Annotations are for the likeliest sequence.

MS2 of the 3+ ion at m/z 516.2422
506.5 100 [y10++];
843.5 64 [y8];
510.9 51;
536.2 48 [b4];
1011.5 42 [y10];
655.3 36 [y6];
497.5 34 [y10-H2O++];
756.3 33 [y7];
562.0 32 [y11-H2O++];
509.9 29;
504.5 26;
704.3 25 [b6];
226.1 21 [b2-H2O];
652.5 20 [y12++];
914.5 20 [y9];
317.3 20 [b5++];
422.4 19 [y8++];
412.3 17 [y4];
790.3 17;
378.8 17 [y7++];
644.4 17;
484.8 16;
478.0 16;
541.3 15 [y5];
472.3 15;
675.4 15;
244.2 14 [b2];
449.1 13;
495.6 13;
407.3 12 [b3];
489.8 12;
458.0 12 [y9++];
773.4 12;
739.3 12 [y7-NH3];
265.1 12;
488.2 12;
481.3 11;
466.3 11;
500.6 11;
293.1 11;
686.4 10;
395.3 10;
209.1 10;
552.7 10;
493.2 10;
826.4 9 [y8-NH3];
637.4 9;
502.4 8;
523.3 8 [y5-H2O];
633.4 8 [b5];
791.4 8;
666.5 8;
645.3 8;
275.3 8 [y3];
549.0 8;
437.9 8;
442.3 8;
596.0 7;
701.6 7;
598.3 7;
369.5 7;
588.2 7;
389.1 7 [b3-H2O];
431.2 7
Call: DKYEPASTNEHGAK, confident, 99%
PTMs: none; Calculated monoisotopic mass: 1545.7059 Da; Error: -0.8 ppm; Explained intensity: 58%; Backbone bonds with an ion: 10 of 13; Source protein: Sodium/potassium-transporting ATPase subunit alpha (ATP1A1, A0ABM5FQV5); Residues: 8-21; Protein's organism: Pogona vitticeps; Precursor neutral mass: 1545.705 Da; Residues the ladder does not order: D1-K2, G12-K14

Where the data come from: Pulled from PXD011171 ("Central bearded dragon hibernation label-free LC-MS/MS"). The sample material stems from Pogona vitticeps. Peptides were generated by digestion with trypsin. The spectra were recorded on Orbitrap Fusion Lumos. The fragment scans are low resolution (about ±0.5 m/z).